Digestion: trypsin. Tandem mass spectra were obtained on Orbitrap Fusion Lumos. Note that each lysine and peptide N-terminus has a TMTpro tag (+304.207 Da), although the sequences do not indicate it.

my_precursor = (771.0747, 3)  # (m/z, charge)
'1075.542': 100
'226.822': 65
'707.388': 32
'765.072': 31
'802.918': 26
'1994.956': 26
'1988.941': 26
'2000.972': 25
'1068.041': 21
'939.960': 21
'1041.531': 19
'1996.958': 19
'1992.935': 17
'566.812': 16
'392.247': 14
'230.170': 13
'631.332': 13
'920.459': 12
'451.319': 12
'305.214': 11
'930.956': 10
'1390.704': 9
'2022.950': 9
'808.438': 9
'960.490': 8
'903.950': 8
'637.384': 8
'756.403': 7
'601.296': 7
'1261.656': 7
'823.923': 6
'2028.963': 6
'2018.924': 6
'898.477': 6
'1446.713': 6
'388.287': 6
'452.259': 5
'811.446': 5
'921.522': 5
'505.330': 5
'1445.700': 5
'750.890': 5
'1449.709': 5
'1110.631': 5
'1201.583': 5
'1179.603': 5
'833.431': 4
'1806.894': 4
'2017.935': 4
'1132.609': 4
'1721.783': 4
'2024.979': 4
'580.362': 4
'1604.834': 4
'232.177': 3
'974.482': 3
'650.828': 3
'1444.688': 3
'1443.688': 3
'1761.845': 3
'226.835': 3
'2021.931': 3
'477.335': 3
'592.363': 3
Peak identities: 451.319 [y(1) +K], 580.362 [y(2) +E], 637.384 [y(3) +G], 811.446 [y(5) +SS], 898.477 [y(6) +S], 1110.631 [y(8) +VL], 1261.656 [y(9) +E(+21.98)], 631.332 [y(9)(2+)], 1390.704 [y(10) +E], 1604.834 [y(12) +TL], 802.918 [y(12)(2+)], 1806.894 [y(14) +SD], 903.950 [y(14)(2+)], 960.490 [y(15)(2+) +L], 392.247 [b(1) +S], 505.330 [b(2) +L], 592.363 [b(3) +S], 707.388 [b(4) +D], 808.438 [b(5) +T], 921.522 [b(6) +L], 1201.583 [b(8) +EE(+21.98)], 477.335 [a(2)], 765.072 [prec-18(3+)], 305.214 [intact tag]
Likeliest peptide: SLSDTLEEVLSSSGEK with a sodium ion in place of a proton (+21.982 Da) (unlocalised) - 90%
Observed mass: 2310.202 Da